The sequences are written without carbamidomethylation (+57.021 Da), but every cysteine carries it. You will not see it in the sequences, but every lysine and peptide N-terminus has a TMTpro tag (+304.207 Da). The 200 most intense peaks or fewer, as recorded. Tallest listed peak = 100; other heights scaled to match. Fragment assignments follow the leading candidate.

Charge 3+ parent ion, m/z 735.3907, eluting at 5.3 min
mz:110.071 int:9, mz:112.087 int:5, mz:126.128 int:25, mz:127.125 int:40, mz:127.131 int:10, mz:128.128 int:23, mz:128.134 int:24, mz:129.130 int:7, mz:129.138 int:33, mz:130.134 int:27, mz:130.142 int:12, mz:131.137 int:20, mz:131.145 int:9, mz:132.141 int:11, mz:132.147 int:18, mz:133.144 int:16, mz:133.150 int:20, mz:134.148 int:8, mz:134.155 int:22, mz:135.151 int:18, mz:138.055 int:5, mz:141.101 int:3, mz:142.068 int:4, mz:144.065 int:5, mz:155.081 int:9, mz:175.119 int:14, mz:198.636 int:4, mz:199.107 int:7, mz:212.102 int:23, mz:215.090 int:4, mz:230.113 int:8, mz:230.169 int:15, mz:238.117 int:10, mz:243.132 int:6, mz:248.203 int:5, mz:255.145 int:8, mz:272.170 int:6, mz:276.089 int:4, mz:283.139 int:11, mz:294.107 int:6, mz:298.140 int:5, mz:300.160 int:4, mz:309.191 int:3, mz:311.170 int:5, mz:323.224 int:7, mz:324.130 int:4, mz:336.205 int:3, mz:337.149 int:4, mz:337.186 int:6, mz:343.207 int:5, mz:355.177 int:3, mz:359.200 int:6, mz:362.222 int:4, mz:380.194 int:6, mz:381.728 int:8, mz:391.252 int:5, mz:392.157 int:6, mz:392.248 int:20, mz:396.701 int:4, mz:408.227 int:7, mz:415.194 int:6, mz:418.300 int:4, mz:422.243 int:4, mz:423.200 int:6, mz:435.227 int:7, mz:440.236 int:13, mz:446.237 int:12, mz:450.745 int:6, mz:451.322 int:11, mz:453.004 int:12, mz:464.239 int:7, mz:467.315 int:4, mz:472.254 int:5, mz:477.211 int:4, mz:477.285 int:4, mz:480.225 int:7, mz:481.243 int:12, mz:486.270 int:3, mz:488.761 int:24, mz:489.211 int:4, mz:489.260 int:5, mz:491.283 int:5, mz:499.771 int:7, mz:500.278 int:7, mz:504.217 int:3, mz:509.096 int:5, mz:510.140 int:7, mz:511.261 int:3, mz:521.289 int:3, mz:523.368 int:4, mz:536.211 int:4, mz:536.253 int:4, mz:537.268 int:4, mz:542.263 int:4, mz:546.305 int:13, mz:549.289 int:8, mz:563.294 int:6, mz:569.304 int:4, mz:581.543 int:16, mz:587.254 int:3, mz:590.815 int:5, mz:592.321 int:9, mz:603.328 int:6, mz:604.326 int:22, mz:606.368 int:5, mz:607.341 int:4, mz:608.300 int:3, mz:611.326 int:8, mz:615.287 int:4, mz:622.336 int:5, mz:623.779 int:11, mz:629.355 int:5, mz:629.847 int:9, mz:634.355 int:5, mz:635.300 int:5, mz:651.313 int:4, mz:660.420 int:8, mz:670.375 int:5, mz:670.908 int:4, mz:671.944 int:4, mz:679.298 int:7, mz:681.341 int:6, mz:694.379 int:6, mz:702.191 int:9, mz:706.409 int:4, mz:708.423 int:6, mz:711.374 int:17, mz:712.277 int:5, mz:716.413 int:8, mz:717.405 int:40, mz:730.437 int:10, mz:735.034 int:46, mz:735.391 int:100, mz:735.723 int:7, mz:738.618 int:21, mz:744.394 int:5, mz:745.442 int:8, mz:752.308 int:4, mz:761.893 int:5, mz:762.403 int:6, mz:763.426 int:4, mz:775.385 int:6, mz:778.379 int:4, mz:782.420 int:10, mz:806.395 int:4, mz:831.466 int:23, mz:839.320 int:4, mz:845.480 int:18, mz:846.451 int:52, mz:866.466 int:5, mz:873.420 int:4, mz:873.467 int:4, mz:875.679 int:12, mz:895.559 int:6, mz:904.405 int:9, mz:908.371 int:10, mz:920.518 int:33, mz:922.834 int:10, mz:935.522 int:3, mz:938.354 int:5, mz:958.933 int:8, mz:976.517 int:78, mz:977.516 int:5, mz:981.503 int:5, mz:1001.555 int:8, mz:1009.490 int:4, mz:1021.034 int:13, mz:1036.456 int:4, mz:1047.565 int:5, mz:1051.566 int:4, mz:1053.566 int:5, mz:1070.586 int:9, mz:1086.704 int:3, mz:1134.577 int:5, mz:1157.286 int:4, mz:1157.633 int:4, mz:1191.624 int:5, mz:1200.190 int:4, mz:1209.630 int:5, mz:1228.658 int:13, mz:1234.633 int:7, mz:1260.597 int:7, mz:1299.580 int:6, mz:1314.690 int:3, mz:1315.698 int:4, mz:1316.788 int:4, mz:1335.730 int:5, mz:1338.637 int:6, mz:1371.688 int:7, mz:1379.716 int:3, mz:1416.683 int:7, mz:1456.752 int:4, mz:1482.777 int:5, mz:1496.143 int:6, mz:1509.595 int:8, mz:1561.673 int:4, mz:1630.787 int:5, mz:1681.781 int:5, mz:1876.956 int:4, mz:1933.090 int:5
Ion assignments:
* 112.087 = immonium R-NH3
* 126.128 = tag reporter
* 127.125 = tag reporter
* 127.131 = tag reporter
* 128.128 = tag reporter
* 128.134 = tag reporter
* 129.130 = tag reporter
* 129.138 = tag reporter
* 130.134 = tag reporter
* 130.142 = tag reporter
* 131.137 = tag reporter
* 131.145 = tag reporter
* 132.141 = tag reporter
* 132.147 = tag reporter
* 133.144 = tag reporter
* 133.150 = tag reporter
* 134.148 = tag reporter
* 134.155 = tag reporter
* 135.151 = tag reporter
* 175.119 = y1
* 212.102 = internal AAS-H2O
* 230.113 = internal AAS
* 255.145 = y2-NH3
* 272.170 = y2
* 283.139 = internal PNA
* 298.140 = internal APE
* 311.170 = internal PAAA
* 337.186 = internal APPA
* 343.207 = y3
* 392.248 = b1
* 408.227 = internal PPAAA
* 440.236 = y9^2+
* 472.254 = y4
* 488.761 = y10^2+
* 489.260 = y10^2+ M+1
* 537.268 = internal PDLPN
* 569.304 = y5
* 603.328 = y13^2+
* 604.326 = b3
* 608.300 = internal PDLPNA
* 622.336 = y6-H2O
* 711.374 = y7
* 717.405 = b4
* 735.391 = p^3+
* 735.723 = p^3+ M+1
* 744.394 = y16^2+
* 782.420 = y8
* 976.517 = y10
* 977.516 = y10 M+1
* 1047.565 = y11
* 1053.566 = b8-NH3
* 1070.586 = b8
* 1134.577 = y12
* 1228.658 = b10
Possible identities: {"SPDLPNAASAPPAAAPEAPR": "confident"}
PTMs: only the fixed ones; Mass error: -2.5 ppm; Share of listed intensity explained: 46%; Bonds covered: 15 of 19; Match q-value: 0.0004; Organism: Homo sapiens; Measured neutral mass: 2203.150 Da; Residues the ladder does not order: P2-D3, P5-A7

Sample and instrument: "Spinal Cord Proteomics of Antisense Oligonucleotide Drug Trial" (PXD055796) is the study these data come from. Sample from Homo sapiens. Sample conditions: run type: fraction series; material: spinal cord tissue; extract: high-pH reversed-phase peptide fraction; fraction: 58. The enzyme used for digestion was trypsin. Setup: Orbitrap Astral, HCD.